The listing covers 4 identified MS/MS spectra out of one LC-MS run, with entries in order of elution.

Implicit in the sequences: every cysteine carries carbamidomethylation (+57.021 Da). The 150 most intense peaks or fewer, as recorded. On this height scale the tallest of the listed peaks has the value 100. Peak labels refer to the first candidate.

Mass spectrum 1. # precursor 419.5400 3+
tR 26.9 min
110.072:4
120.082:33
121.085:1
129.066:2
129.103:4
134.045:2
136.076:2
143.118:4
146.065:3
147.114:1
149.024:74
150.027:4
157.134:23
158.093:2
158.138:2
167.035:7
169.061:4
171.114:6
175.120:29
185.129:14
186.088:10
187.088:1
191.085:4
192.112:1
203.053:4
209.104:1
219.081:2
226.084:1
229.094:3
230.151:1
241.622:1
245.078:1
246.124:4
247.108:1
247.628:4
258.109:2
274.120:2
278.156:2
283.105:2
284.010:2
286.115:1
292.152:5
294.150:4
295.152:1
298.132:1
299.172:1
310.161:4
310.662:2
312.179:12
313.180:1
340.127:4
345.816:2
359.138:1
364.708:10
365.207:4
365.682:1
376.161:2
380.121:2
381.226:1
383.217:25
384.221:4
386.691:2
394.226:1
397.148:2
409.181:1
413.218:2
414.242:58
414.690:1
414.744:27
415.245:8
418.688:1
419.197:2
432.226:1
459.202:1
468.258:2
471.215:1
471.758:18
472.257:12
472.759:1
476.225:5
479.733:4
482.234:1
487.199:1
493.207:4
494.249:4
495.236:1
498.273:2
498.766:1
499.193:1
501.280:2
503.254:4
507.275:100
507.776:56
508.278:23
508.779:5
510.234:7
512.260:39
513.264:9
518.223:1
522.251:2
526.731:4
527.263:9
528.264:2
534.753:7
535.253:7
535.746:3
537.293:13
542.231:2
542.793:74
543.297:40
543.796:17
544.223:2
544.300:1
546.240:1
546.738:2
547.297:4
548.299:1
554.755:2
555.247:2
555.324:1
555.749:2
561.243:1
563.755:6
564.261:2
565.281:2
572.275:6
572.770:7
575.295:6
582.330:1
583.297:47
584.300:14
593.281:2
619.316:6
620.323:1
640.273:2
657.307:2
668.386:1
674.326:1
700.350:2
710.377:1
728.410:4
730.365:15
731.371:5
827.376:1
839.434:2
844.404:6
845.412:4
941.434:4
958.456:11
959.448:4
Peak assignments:
- 110.07: imm. H
- 120.08: imm. F
- 121.09: imm. F 13C
- 143.12: a2
- 158.09: y1-NH3
- 171.11: b2
- 175.12: y1
- 192.11: y3^2
- 247.63: y4-H2O^2
- 292.15: y5^2
- 299.17: b3
- 312.18: y2
- 313.18: y2 13C
- 365.21: y3-H2O
- 365.68: y6^2
- 376.16: int NNF
- 383.22: y3
- 384.22: y3 13C
- 413.22: b4
- 419.20: int FAEA
- 471.22: y8-NH3^2
- 479.73: y8^2
- 494.25: y4-H2O
- 495.24: y4-NH3
- 510.23: b5-NH3
- 512.26: y4
- 513.26: y4 13C
- 527.26: b5
- 528.26: b5 13C
- 534.75: y9-H2O^2
- 535.25: y9-H2O^2 13C
- 563.76: y10-NH3^2
- 564.26: y10-NH3^2 13C
- 565.28: y5-H2O
- 572.28: y10^2
- 583.30: y5
- 584.30: y5 13C
- 657.31: b6-NH3
- 674.33: b6
- 730.37: y6
- 731.37: y6 13C
- 827.38: y7-NH3
- 844.40: y7
- 845.41: y7 13C
- 941.43: y8-NH3
- 958.46: y8
Candidates, best first:
- LGQNNFAEAHR, high, 90%
Formula: C53H81N19O17
Precursor error: -6.0 ppm
Protein's organism: Homo sapiens

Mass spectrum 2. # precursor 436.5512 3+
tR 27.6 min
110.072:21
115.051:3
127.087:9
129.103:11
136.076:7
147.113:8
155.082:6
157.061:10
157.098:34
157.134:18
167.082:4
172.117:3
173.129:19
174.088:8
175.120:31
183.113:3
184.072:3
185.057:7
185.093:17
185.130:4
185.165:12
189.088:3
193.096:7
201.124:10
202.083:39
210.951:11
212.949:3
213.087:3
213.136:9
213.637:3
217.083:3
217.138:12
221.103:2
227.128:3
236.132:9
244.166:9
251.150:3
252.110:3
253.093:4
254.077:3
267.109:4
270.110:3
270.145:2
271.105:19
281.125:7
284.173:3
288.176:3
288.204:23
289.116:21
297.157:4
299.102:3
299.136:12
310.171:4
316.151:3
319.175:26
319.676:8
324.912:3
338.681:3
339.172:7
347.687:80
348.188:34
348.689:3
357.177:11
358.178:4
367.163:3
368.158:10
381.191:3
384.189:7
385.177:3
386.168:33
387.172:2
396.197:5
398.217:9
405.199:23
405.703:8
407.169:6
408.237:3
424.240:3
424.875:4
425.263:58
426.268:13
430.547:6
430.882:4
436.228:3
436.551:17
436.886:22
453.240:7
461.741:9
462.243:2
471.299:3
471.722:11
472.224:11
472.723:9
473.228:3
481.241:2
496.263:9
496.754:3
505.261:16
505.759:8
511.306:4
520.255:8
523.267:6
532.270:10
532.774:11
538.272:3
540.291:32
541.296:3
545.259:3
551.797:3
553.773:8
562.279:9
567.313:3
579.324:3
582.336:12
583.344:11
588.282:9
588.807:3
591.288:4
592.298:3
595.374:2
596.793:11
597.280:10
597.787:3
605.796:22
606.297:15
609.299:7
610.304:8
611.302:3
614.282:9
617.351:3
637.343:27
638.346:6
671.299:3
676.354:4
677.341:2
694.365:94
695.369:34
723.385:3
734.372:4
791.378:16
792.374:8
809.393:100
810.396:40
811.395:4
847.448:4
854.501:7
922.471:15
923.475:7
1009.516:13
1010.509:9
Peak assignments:
- 110.07: imm. H
- 127.09: int GP-CO
- 155.08: int GP
- 157.10: a2
- 167.08: b2-H2O
- 173.13: int SI-CO
- 174.09: int SN-CO
- 175.12: y1
- 183.11: int SI-H2O
- 184.07: int SN-H2O
- 185.09: b2
- 201.12: int SI
- 202.08: int SN
- 213.09: int PD
- 213.14: y3^2
- 213.64: y3^2 13C
- 251.15: int HL
- 253.09: int DH
- 270.11: int DGP
- 271.11: int SNS-H2O
- 281.13: b3-H2O
- 288.20: y2
- 289.12: int SNS
- 299.14: b3
- 310.17: y5-H2O^2
- 316.15: int SID
- 319.18: y5^2
- 319.68: y5^2 13C
- 338.68: y6-H2O^2
- 339.17: y6-NH3^2
- 347.69: y6^2
- 348.19: y6^2 13C
- 348.69: y6^2 13C2
- 368.16: b4-H2O
- 386.17: b4
- 387.17: b4 13C
- 396.20: y7-H2O^2
- 405.20: y7^2
- 405.70: y7^2 13C
- 407.17: int GPDH
- 408.24: y3-NH3
- 425.26: y3
- 426.27: y3 13C
- 430.55: p-H2O^3
- 430.88: p-H2O^3 13C
- 436.55: p^3
- 436.89: p^3 13C
- 461.74: y8^2
- 462.24: y8^2 13C
- 481.24: b5-H2O
- 505.26: y9^2
- 505.76: y9^2 13C
- 523.27: y4-NH3
- 540.29: y4
- 541.30: y4 13C
- 562.28: y10^2
- 596.79: y11-H2O^2
- 597.28: y11-NH3^2
- 597.79: y11-NH3^2 13C
- 605.80: y11^2
- 606.30: y11^2 13C
- 614.28: b6
- 637.34: y5
- 638.35: y5 13C
- 671.30: b7
- 676.35: y6-H2O
- 677.34: y6-NH3
- 694.37: y6
- 695.37: y6 13C
- 791.38: y7-H2O
- 809.39: y7
- 810.40: y7 13C
- 811.40: y7 13C2
- 922.47: y8
- 923.48: y8 13C
- 1009.52: y9
Candidates, best first:
- PSNSIDGPDHLR, very high, 99%
Formula: C54H86N18O20
Precursor error: +4.0 ppm
Protein's organism: Homo sapiens

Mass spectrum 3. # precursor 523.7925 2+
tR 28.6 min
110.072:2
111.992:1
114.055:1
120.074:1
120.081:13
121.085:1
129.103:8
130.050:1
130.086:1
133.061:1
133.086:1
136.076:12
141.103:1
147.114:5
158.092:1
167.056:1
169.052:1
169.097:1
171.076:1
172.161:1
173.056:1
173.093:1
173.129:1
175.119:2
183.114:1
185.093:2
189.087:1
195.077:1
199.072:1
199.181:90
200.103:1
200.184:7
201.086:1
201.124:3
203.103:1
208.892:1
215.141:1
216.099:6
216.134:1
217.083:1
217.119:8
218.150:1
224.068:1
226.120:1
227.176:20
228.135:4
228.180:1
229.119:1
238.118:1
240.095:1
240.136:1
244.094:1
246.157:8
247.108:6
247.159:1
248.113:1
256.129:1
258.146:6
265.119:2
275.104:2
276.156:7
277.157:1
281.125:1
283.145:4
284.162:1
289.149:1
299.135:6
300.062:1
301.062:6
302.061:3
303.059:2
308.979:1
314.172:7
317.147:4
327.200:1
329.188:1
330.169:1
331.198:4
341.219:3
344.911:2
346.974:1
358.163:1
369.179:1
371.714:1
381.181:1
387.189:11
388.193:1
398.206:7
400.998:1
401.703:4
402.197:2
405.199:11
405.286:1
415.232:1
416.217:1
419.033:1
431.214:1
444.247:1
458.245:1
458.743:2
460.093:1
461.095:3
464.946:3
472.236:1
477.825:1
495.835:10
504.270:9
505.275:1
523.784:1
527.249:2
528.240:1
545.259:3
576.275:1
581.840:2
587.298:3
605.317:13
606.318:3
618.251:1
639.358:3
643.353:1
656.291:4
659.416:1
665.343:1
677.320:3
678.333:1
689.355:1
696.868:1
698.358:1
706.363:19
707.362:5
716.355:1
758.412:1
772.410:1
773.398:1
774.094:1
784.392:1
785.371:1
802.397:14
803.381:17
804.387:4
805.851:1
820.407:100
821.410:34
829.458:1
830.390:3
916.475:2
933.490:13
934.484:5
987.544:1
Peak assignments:
- 129.10: y1-H2O
- 130.09: y1-NH3
- 147.11: y1
- 173.13: int TV-CO
- 183.11: int TV-H2O
- 185.09: int TT-H2O
- 199.18: a2
- 200.18: a2 13C
- 201.12: int TV
- 203.10: int TT
- 216.10: int NT
- 227.18: b2
- 228.14: int IN
- 228.18: b2 13C
- 229.12: int VE
- 258.15: y2-H2O
- 276.16: y2
- 277.16: y2 13C
- 299.14: int NTT-H2O
- 317.15: int NTT
- 330.17: int TVE
- 341.22: b3
- 358.16: int VEE
- 387.19: y3-H2O
- 388.19: y3-H2O 13C
- 401.70: y7-H2O^2
- 402.20: y7-NH3^2
- 405.20: y3
- 416.22: int NTTV
- 431.21: int TTVE
- 458.25: y8-H2O^2
- 504.27: y4
- 505.28: y4 13C
- 605.32: y5
- 606.32: y5 13C
- 706.36: y6
- 707.36: y6 13C
- 802.40: y7-H2O
- 803.38: y7-NH3
- 804.39: y7-NH3 13C
- 820.41: y7
- 821.41: y7 13C
- 933.49: y8
Candidates, best first:
- LINTTVEEK, very high, 99%
Formula: C45H79N11O17
Precursor error: +4.7 ppm
Protein's organism: Homo sapiens

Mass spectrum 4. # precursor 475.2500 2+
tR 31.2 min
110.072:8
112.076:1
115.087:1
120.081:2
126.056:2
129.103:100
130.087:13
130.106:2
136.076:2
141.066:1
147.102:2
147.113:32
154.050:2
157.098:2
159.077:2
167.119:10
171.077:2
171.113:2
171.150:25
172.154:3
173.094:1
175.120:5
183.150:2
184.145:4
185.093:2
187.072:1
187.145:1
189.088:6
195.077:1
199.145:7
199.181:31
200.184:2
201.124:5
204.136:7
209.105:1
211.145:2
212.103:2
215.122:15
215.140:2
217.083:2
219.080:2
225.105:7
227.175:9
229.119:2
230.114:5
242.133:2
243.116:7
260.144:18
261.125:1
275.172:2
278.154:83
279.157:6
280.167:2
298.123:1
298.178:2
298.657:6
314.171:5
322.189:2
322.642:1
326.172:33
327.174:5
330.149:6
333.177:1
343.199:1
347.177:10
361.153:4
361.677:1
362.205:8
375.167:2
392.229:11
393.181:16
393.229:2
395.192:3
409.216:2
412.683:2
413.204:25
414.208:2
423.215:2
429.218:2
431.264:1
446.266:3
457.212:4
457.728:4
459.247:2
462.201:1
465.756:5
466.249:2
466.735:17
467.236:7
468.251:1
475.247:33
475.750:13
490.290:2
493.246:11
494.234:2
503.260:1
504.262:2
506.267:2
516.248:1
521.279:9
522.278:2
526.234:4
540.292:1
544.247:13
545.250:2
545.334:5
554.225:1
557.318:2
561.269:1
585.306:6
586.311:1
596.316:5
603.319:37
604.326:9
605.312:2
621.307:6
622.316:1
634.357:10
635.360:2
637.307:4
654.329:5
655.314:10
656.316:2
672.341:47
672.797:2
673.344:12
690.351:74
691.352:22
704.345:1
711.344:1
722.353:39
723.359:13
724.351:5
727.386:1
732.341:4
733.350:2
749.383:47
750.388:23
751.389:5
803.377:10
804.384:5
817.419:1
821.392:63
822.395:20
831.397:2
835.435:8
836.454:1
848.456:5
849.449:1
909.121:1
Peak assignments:
- 129.10: y1-H2O
- 130.09: y1-NH3
- 130.11: y1-H2O 13C
- 147.11: y1
- 157.10: int SP-CO
- 183.15: int PL-CO
- 185.09: int SP
- 201.12: int LD-CO
- 211.15: int PL
- 219.08: int MS
- 229.12: int LD
- 242.13: b2-H2O
- 243.12: b2-NH3
- 260.14: b2
- 261.13: y2-NH3
- 278.15: y2
- 279.16: y2 13C
- 280.17: int SPL-H2O
- 298.18: int SPL
- 326.17: int PLD
- 327.17: int PLD 13C
- 330.15: b3-NH3
- 347.18: b3
- 375.17: y3-H2O
- 393.18: y3
- 413.20: int SPLD
- 414.21: int SPLD 13C
- 429.22: int MSPL
- 457.21: int PLDM
- 466.74: p-NH3^2
- 467.24: p-NH3^2 13C
- 475.25: p^2
- 475.75: p^2 13C
- 506.27: y4
- 540.29: b5-NH3
- 557.32: b5
- 585.31: y5-H2O
- 586.31: y5-H2O 13C
- 603.32: y5
- 604.33: y5 13C
- 654.33: b6-H2O
- 655.31: b6-NH3
- 656.32: b6-NH3 13C
- 672.34: b6
- 673.34: b6 13C
- 690.35: y6
- 691.35: y6 13C
- 803.38: b7
- 804.38: b7 13C
- 821.39: y7
- 822.40: y7 13C
Candidates, best first:
- KMSPLDMK, very high, 99%
Formula: C40H72N10O12S2
Precursor error: +8.6 ppm
Protein's organism: Homo sapiens
Probable second peptide in the scan: LLTQMSAGK (2+), giving y2 204.14, b2 227.18, y3 275.17, y4 362.21, y5 493.25, y6 621.31, y7 722.35, y8 835.44

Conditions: Biological source: Homo sapiens. Method used for fragmentation: HCD.